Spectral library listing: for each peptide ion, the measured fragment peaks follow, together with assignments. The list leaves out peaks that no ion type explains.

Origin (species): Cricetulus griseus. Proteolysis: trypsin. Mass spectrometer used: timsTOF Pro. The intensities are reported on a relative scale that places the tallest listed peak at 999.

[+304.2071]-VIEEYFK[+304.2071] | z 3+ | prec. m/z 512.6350
{102.056, 15} [Imm-E]
{136.077, 999} [Imm-Y]
{305.214, 28} [tag ion]
{376.289, 118} [a1]
{404.283, 349} [b1]
{434.297, 20} [y1-NH3]
{451.321, 182} [y1]
{489.373, 27} [a2]
{517.365, 294} [b2]
{598.387, 178} [y2]
{618.410, 20} [a3]
{646.408, 193} [b3]
{775.449, 154} [b4]
Certainty: near certain, 99%

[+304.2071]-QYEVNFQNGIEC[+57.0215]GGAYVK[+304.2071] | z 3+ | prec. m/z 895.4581
{120.081, 970} [Imm-F]
{136.078, 600} [Imm-Y]
{451.322, 555} [y1]
{550.387, 582} [y2]
{713.451, 750} [y3]
{725.380, 605} [b3]
{824.446, 439} [b4]
{898.532, 309} [y6]
{938.491, 602} [b5]
{1058.567, 345} [y7]
{1085.555, 177} [b6]
{1213.616, 156} [b7]
{1384.669, 999} [b9]
Certainty: near certain, 99%

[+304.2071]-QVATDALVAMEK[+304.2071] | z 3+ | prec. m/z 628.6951
{433.272, 426} [b1]
{532.341, 588} [b2]
{580.362, 356} [y2]
{603.377, 408} [b3]
{711.399, 545} [y3]
{819.448, 999} [b5]
{890.487, 964} [b6]
{1003.573, 233} [b7]
Certainty: near certain, 99%